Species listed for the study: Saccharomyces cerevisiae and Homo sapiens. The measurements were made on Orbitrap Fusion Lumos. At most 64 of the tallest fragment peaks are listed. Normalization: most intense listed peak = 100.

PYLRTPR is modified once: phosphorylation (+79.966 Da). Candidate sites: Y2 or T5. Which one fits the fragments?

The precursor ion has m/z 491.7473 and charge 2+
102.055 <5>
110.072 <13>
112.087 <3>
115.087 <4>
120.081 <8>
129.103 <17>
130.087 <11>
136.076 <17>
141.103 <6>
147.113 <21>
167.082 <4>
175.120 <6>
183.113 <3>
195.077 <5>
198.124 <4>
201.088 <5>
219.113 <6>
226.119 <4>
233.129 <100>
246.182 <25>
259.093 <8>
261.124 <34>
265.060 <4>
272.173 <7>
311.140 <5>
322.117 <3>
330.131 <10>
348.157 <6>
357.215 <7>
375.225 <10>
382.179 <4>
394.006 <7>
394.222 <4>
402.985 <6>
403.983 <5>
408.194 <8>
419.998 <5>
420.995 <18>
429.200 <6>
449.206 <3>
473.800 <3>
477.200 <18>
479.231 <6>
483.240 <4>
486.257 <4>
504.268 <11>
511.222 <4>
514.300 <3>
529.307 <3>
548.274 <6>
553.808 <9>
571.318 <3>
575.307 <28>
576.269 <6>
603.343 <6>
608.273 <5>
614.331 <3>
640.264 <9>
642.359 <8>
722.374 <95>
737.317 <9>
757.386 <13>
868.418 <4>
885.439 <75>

For b2 at 261.124 and y5 at 722.374, T5 gives a match and placement on Y2 gives none. Site: T5. Peptide: PYLRT[+79.9663]PR.

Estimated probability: 95%
Peaks accounted for: {"y1": 175.120, "y2": 272.173, "y5": 722.374, "y6": 885.439, "b2": 261.124, "y6-NH3": 868.418, "a2": 233.129, "precursor-NH3^2+": 483.240, "imm. R-NH3": 112.087, "imm. Y": 136.076}